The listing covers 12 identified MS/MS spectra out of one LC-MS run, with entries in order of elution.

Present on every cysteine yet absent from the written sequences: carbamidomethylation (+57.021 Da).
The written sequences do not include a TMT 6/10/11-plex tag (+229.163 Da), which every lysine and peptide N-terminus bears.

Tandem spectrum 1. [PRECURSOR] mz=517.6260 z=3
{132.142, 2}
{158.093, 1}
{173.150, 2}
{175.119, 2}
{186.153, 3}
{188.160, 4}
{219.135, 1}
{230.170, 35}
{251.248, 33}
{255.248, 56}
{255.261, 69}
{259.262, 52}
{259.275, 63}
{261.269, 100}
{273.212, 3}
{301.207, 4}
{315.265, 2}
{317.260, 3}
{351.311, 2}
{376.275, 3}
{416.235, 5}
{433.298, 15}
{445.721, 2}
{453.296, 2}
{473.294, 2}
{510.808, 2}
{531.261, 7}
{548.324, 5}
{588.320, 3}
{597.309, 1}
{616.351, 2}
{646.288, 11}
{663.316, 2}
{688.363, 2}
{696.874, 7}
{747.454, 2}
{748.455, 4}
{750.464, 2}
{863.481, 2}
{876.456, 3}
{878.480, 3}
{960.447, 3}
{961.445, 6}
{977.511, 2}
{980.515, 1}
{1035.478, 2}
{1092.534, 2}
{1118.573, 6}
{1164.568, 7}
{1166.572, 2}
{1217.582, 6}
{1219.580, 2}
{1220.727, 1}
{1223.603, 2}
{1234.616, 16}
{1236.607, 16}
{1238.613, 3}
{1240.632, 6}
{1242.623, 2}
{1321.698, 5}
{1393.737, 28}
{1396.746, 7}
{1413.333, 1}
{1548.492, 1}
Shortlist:
1. ADDDKDGK 90%
Marked peaks: cleaved tag (230.170), a1 (273.212), b1 (301.207), y1 (376.275), b2 (416.235), y2 (433.298), y4^2 (453.296), y5^2 (510.808), b3 (531.261), y3 (548.324), b4 (646.288), b6 (1118.573)

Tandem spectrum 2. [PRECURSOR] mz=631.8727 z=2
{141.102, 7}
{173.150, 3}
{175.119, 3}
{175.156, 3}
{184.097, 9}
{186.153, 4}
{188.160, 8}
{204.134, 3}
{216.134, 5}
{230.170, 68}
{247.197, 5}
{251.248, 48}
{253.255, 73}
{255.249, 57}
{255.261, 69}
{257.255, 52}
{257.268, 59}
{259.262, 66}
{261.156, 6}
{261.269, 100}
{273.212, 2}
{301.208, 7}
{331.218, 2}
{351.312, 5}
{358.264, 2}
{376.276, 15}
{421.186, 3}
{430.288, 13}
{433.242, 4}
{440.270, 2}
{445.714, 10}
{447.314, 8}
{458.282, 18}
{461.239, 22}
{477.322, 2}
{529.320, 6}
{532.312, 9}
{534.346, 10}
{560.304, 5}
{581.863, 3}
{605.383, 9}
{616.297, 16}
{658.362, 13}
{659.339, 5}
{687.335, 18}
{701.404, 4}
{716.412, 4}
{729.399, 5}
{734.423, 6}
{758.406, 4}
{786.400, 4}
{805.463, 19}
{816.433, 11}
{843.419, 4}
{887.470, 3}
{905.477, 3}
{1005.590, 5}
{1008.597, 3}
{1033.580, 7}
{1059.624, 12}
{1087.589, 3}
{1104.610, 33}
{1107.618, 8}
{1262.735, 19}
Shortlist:
1. VEAEQTK 90%
Marked peaks: cleaved tag (230.170), y1-H2O (358.264), y1 (376.276), a2 (430.288), b2-H2O (440.270), b2 (458.282), y2 (477.322), b3 (529.320), y3 (605.383), b4 (658.362), y4-H2O (716.412), y4 (734.423), y5 (805.463), b6 (887.470), p (1262.735)

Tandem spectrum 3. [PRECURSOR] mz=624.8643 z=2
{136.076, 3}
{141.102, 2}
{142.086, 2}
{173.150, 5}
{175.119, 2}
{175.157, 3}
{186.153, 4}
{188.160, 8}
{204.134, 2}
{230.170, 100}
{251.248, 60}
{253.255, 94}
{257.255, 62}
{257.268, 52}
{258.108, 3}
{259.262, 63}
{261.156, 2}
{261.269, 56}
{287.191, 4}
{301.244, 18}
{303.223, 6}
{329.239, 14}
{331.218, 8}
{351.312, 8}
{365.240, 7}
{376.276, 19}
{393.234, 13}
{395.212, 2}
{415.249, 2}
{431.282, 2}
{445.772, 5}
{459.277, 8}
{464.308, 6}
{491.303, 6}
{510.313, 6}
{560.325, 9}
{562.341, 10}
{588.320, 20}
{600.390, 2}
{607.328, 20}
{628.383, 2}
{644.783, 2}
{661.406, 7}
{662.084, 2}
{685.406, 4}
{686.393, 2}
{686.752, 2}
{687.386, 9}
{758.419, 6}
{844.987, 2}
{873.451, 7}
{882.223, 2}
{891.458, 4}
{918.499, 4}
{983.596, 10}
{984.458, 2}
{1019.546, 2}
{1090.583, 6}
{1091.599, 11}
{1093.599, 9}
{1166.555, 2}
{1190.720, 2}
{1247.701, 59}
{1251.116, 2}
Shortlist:
1. TQEVADK 90%
Marked peaks: cleaved tag (230.170), a1 (303.223), b1 (331.218), y1 (376.276), a2 (431.282), b2 (459.277), y2 (491.303), a3 (560.325), y3 (562.341), b3 (588.320), y4 (661.406), b4 (687.386), b5 (758.419), b6 (873.451)

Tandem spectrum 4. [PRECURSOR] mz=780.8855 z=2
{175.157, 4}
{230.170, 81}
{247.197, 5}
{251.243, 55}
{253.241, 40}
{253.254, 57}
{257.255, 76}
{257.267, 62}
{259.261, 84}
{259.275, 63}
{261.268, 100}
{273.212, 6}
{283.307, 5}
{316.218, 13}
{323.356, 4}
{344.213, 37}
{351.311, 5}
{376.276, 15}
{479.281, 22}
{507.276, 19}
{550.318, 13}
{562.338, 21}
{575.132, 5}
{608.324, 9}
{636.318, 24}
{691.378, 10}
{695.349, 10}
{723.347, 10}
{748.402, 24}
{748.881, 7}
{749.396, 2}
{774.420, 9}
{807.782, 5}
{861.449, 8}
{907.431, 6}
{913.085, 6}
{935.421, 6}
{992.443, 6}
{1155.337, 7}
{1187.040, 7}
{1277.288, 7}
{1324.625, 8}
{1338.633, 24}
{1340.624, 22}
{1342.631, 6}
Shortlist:
1. NYESM(+15.99)EGEK 99%
Marked peaks: cleaved tag (230.170), a1 (316.218), b1 (344.213), y1 (376.276), a2 (479.281), b2 (507.276), y3 (562.338), a3 (608.324), b3 (636.318), y4 (691.378), b4 (723.347), p-CH4SO^2 (748.881), y5-CH4SO (774.420), y6-CH4SO (861.449), y6-H2O (907.431)

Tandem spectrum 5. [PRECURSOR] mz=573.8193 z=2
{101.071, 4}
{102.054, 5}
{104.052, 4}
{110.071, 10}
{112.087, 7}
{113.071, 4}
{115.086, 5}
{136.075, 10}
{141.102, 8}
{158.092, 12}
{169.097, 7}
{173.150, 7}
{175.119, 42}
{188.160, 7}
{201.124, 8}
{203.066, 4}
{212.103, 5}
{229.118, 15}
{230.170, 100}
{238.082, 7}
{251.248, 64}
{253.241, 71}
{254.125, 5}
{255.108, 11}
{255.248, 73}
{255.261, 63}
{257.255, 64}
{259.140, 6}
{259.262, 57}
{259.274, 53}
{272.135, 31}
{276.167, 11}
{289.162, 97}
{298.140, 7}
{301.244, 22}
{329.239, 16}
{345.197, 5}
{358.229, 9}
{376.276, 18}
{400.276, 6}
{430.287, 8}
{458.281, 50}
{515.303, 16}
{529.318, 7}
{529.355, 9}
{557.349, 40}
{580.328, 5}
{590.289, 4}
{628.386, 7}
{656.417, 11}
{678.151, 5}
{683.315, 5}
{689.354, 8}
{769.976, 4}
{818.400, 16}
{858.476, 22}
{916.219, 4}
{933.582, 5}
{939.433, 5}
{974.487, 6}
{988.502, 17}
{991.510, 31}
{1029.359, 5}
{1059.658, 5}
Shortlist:
1. VEVVSDNR 99%
Marked peaks: imm E (102.054), imm R-NH3 (112.087), y1-NH3 (158.092), y1 (175.119), cleaved tag (230.170), y2-NH3 (272.135), y2 (289.162), a1 (301.244), b1 (329.239), a2 (430.287), b2 (458.281), a3 (529.355), b3 (557.349), y5 (590.289), b4 (656.417), y6 (689.354), y7 (818.400), b6 (858.476)

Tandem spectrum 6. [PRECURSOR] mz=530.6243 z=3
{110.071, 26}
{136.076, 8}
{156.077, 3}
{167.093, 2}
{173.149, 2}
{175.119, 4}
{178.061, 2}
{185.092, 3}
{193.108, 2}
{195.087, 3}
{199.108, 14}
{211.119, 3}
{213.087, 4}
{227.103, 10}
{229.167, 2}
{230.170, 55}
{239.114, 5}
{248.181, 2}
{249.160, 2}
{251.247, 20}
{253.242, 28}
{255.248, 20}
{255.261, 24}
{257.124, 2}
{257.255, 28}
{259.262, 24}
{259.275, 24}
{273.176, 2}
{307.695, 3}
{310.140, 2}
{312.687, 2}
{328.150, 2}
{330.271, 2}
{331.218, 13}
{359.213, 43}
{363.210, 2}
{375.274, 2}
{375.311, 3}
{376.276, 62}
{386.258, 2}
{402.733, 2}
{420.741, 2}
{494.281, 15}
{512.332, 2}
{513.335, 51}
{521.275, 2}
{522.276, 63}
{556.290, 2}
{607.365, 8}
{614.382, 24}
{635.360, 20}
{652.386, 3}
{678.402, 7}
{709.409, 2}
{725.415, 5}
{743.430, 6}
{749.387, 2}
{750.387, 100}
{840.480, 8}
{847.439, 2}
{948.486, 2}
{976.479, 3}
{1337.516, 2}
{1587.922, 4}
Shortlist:
1. EYIDPETHK 99%
Marked peaks: imm H (110.071), imm Y (136.076), internal-DP-CO (185.092), internal-PE-CO (199.108), internal-TH-CO (211.119), internal-DP (213.087), internal-PE (227.103), cleaved tag (230.170), internal-TH (239.114), y3^2 (307.695), internal-PET-H2O (310.140), internal-PET (328.150), a1 (331.218), b1 (359.213), y4-H2O^2 (363.210), y1 (376.276), y5^2 (420.741), a2 (494.281), y2 (513.335), b2 (522.276), a3 (607.365), y3 (614.382), b3 (635.360), y4-H2O (725.415), y4 (743.430), b4 (750.387), y5 (840.480), b5 (847.439), a6 (948.486), b6 (976.479)

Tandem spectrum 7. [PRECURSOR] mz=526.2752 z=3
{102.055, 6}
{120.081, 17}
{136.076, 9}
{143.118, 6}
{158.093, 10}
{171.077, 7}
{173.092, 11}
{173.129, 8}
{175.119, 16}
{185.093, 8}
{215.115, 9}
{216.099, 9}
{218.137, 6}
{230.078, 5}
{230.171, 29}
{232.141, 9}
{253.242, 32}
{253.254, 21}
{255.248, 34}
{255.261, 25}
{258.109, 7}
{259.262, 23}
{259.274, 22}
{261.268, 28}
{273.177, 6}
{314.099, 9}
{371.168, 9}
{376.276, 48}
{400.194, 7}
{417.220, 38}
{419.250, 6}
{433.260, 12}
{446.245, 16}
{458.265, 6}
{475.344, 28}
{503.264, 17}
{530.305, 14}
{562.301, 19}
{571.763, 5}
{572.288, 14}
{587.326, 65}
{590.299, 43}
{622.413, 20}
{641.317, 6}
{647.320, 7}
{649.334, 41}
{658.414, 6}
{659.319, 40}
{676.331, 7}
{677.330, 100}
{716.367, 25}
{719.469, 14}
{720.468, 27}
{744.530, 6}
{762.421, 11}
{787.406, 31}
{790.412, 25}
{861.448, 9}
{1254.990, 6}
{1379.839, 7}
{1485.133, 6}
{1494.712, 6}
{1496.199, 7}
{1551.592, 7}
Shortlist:
1. SEGSSIAEGIGQGR 99%
Marked peaks: imm E (102.055), y1-NH3 (158.093), y1 (175.119), y2-NH3 (215.115), cleaved tag (230.171), y2 (232.141), internal-AEG (258.109), y4-NH3 (400.194), y4 (417.220), b2 (446.245), b3 (503.264), y5 (530.305), a4 (562.301), b4-H2O (572.288), y6 (587.326), b4 (590.299), a5 (649.334), b5-H2O (659.319), b5 (677.330), y7 (716.367), a6 (762.421), y8 (787.406), b6 (790.412), b7 (861.448)

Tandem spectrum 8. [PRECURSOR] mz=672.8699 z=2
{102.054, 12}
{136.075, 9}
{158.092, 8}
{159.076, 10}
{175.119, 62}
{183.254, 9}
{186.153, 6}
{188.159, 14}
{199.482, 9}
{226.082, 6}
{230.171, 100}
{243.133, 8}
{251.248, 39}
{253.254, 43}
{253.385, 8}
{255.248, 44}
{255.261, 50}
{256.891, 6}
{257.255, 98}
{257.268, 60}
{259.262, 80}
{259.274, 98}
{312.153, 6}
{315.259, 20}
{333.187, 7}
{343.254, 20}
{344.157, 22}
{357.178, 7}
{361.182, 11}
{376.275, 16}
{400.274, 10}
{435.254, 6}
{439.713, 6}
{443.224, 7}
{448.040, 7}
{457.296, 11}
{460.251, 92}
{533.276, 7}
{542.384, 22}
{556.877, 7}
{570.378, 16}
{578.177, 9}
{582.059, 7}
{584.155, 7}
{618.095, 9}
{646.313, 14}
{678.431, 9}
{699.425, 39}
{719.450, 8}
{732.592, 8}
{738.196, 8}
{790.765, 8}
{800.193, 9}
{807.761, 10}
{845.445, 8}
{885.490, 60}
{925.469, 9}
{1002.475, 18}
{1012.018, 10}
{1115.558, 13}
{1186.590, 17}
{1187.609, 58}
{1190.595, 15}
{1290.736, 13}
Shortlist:
1. LGGLEADVGER 99%
Marked peaks: imm E (102.054), y1-NH3 (158.092), y1 (175.119), cleaved tag (230.171), a1 (315.259), b1 (343.254), y3-NH3 (344.157), internal-GGLE (357.178), y3 (361.182), b2 (400.274), y4-NH3 (443.224), b3 (457.296), y4 (460.251), a4 (542.384), b4 (570.378), y6 (646.313), b5 (699.425), b7 (885.490), y10 (1002.475)

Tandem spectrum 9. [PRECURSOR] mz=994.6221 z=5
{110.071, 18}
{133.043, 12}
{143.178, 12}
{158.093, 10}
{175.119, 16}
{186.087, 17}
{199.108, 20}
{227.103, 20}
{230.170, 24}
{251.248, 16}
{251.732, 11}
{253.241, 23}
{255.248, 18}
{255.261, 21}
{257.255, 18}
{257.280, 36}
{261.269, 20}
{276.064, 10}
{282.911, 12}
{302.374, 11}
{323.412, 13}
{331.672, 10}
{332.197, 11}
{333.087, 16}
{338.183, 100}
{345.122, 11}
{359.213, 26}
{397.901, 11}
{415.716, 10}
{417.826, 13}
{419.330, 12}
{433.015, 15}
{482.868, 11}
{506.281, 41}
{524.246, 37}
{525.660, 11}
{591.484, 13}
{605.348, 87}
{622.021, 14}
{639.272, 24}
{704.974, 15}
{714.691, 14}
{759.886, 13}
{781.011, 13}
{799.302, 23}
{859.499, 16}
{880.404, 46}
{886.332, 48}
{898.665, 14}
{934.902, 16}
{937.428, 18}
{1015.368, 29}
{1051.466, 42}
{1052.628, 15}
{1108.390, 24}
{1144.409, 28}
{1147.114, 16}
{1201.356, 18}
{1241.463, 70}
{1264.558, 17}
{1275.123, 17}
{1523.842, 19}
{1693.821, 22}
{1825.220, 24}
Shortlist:
1. EFVCDGNPDCYDKSDELECNHENIGQGSPEESCDADYR 90%
Marked peaks: imm H (110.071), imm C(cam) (133.043), y1-NH3 (158.093), y1 (175.119), internal-GQ (186.087), internal-PE-CO (199.108), internal-PE (227.103), cleaved tag (230.170), internal-CD (276.064), internal-CDG (333.087), y2 (338.183), b1 (359.213), b2 (506.281), y4 (524.246), b3 (605.348), y5 (639.272), y6 (799.302), b5 (880.404), y7 (886.332), b6 (937.428), y8 (1015.368), b7 (1051.466), y9 (1144.409), y10 (1241.463)

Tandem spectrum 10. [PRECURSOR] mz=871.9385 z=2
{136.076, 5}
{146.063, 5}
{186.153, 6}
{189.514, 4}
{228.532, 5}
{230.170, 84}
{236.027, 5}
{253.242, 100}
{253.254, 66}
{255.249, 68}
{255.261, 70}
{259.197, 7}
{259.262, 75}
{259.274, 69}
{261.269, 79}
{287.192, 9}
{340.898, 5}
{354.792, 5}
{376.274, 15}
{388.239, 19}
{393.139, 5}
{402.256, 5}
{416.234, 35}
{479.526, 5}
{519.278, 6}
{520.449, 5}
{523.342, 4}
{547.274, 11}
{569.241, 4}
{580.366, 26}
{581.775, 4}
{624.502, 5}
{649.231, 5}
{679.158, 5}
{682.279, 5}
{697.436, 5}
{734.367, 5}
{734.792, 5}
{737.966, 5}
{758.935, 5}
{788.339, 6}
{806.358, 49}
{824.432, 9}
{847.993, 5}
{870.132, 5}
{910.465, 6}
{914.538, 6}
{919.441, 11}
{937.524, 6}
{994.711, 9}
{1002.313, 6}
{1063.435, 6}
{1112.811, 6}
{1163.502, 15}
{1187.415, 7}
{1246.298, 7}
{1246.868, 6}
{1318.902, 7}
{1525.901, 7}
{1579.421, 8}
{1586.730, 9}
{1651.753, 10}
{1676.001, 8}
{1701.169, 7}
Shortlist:
1. GEMSGDLEDGFK 99%
Marked peaks: cleaved tag (230.170), a1 (259.197), b1 (287.192), y1 (376.274), a2 (388.239), b2 (416.234), a3 (519.278), y2 (523.342), b3 (547.274), y3 (580.366), b6-H2O (788.339), b6 (806.358), y5 (824.432), b7 (919.441), y6 (937.524), b9 (1163.502)

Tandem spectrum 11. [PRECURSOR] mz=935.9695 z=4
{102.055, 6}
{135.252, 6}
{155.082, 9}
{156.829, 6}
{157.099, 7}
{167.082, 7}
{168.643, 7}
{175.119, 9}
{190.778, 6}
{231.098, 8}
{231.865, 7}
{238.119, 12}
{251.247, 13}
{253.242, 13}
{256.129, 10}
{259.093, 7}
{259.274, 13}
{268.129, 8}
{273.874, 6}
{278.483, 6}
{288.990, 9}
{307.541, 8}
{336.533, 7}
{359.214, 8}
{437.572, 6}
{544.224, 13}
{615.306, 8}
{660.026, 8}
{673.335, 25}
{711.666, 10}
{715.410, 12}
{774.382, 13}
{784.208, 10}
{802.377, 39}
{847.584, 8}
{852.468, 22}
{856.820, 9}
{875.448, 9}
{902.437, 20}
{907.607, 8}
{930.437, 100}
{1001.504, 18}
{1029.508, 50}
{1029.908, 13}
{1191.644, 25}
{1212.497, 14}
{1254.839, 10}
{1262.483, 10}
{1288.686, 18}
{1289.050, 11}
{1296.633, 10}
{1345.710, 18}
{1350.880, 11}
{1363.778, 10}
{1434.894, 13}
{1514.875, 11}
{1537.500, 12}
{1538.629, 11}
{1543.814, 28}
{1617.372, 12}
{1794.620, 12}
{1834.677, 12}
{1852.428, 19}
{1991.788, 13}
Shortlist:
1. EQGEEQVPSTEELQEPGTPTGPPLEHIQEIGR 90%
Marked peaks: imm E (102.055), internal-PG (155.082), y1 (175.119), internal-TE (231.098), internal-PGT-H2O (238.119), internal-PGT (256.129), internal-EE (259.093), b1 (359.214), internal-PSTEE (544.224), b4 (673.335), y6 (715.410), a5 (774.382), b5 (802.377), y7 (852.468), a6 (902.437), b6 (930.437), a7 (1001.504), b7 (1029.508), y10 (1191.644), y11 (1288.686), b10-H2O (1296.633), y12 (1345.710), y14 (1543.814)

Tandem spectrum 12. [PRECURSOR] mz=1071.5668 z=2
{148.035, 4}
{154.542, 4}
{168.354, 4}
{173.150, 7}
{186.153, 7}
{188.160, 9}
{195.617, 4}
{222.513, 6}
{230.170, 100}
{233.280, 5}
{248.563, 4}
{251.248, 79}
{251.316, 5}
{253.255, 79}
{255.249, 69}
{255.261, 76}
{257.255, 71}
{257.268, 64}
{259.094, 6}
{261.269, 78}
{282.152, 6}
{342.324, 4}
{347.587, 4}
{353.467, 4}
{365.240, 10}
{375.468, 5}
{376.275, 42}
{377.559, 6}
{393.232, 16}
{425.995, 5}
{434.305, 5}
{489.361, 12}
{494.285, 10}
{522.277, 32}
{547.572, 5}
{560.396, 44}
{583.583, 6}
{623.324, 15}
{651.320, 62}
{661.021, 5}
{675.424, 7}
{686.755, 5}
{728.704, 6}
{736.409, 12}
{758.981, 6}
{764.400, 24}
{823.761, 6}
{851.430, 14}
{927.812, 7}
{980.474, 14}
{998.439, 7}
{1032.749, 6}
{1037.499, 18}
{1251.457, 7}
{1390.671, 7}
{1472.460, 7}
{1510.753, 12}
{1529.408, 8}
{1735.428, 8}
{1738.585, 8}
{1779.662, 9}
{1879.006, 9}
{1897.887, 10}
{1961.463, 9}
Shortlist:
1. YEELSEGTSLEDAIK 99%
Marked peaks: cleaved tag (230.170), a1 (365.240), y1 (376.275), b1 (393.232), y2 (489.361), a2 (494.285), b2 (522.277), y3 (560.396), a3 (623.324), b3 (651.320), y4 (675.424), a4 (736.409), b4 (764.400), b5 (851.430), b6 (980.474), b7 (1037.499)

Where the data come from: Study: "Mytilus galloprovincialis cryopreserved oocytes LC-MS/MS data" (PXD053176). The biological material was derived from Mytilus galloprovincialis. Sample details: material: oocytes; multiplexed conditions: seawater control, DMSO 1.5 M, ethylene glycol 1.5 M, each cryoprotectant with flash freezing or monitored slow freezing; fraction: 2. Digestion of the proteins employed trypsin. The peptides were measured on LTQ Orbitrap Elite.